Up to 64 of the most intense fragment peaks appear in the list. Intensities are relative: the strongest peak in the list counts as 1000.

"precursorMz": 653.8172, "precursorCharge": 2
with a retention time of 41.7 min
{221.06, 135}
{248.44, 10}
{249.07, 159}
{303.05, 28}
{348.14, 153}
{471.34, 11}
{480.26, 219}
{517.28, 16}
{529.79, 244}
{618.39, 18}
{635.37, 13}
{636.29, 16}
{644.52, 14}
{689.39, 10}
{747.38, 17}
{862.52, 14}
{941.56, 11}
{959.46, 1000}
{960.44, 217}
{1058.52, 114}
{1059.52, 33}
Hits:
#1 TFVPDETLNDR 99%
Mods: none; Monoisotopic mass: 1305.6201 Da; Mass error: -0.2 ppm; Measured neutral mass: 1305.620 Da; Order not fixed by the main ion series: T1-F2, P4-E6, L8-R11
Peak assignments:
- 959.46: y(8)
- 529.79: y(9)^2
- 480.26: y(8)^2
- 960.44: y(8) M+1
- 249.07: b(2)
- 348.14: b(3)
- 221.06: a(2)
- 1058.52: y(9)
- 1059.52: y(9) M+1
- 517.28: y(4)
- 689.39: b(6)

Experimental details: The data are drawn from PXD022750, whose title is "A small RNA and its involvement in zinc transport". Sample origin: Haloferax volcanii. The sample: strain: H66; genotype: wild type; material: cells; extract: cytosolic fraction; medium: Hv-Ca medium with uracil; time: exponential phase (OD650 0.6-0.74). The digesting enzyme was trypsin. The peptide ions were fragmented by CID; the mass spectrometer was LTQ Orbitrap Velos. MS2 resolution: low (0.5 m/z tolerance).